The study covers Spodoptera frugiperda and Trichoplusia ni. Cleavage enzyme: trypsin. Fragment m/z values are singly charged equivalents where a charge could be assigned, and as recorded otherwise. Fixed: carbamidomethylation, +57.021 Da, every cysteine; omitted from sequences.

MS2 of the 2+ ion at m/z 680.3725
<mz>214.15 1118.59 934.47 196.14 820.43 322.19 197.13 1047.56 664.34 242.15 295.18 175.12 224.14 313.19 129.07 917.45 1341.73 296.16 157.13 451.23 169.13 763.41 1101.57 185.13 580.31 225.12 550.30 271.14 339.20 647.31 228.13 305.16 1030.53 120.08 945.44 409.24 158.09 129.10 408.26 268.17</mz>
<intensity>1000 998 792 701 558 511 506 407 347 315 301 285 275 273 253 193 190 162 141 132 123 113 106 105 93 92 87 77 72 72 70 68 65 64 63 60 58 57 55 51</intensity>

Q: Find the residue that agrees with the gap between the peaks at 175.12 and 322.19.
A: The separation is 147.07, consistent with phenylalanine (F) at residue mass 147.07.

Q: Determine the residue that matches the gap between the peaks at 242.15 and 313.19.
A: Gap: 71.04 | Match: alanine (A) | Residue mass: 71.04

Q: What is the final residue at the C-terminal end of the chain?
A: Arginine [R].

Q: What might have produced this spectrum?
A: QIALNGVNVEFR
Estimated confidence: confident

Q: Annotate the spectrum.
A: 120.08 = imm F; 157.13 = IA-CO internal; 158.09 = y1-NH3; 175.12 = y1; 185.13 = IA internal; 214.15 = a2; 224.14 = b2-H2O; 225.12 = b2-NH3; 228.13 = LN internal; 242.15 = b2; 271.14 = NGV internal; 295.18 = b3-H2O; 296.16 = b3-NH3; 305.16 = y2-NH3; 313.19 = b3; 322.19 = y2; 408.26 = b4-H2O; 409.24 = b4-NH3; 451.23 = y3; 550.30 = y4; 580.31 = b6-NH3; 647.31 = y5-NH3; 664.34 = y5; 763.41 = y6; 820.43 = y7; 917.45 = y8-NH3; 934.47 = y8; 1030.53 = y9-NH3; 1047.56 = y9; 1101.57 = y10-NH3; 1118.59 = y10

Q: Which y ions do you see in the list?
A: y1, y2, y3, y4, y5, y6, y7, y8, y9 and y10.

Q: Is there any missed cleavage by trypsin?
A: Count: 0.

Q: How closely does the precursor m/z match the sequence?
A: Error in ppm: -0.1 (calculated m/z 680.3726).

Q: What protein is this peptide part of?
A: TATA box-binding protein-like 1 (LOC118273274, A0A2H1VDQ2, Spodoptera frugiperda), residues 93 to 104 (not unique: other genes encoding it, 1).